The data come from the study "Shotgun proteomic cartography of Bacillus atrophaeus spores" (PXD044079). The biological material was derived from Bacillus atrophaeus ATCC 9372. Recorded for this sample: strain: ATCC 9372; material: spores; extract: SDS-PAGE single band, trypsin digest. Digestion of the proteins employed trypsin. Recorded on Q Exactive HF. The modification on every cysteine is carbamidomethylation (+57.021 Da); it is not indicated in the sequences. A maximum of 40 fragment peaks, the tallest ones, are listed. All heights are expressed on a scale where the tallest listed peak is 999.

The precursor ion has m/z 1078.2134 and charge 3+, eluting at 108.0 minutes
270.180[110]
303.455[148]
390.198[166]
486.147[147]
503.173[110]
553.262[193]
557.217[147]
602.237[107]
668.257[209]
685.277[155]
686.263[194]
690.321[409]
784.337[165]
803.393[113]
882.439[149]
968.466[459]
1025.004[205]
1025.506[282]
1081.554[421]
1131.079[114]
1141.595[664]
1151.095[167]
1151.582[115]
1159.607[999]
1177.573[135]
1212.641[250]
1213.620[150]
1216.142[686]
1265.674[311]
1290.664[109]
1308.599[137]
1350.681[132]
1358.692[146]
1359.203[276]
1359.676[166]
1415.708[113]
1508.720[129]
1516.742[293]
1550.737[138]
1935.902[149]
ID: TVSDNGEVIGVLIGDNVSNHAPQLIHYGADK
Reliability: 0.99
Mods: none
Theoretical neutral mass: 3231.6160 Da
Error: +0.7 ppm
Bond coverage: 17 of 30
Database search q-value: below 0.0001
Species: Bacillus atrophaeus
Precursor neutral mass: 3231.618 Da
Stretches of unproven order: T1-V2, S3-D4, G6-E7, G14-D15, N16-H20, P22-L24, G28-K31
Ions assigned:
m/z 390.198: y4+
m/z 553.262: y5+
m/z 690.321: y6+
m/z 803.393: y7+
m/z 1141.595: y10+
m/z 1212.641: y11+
m/z 882.439: y16++
m/z 1935.902: y18+
m/z 968.466: y18++
m/z 1025.004: y19++
m/z 1081.554: y20++
m/z 1131.079: y21++
m/z 1159.607: y22++
m/z 1216.142: y23++
m/z 1265.674: y24++
m/z 1358.692: y26++
m/z 1415.708: y27++
m/z 1516.742: y29++
m/z 1151.095: y22-NH3++
m/z 557.217: b6-NH3+
m/z 685.277: b7-H2O+
m/z 686.263: b7-NH3+
m/z 784.337: b8-H2O+
m/z 270.180: internal-VIG
m/z 1025.506: y19++ 13C
m/z 1359.203: y26++ 13C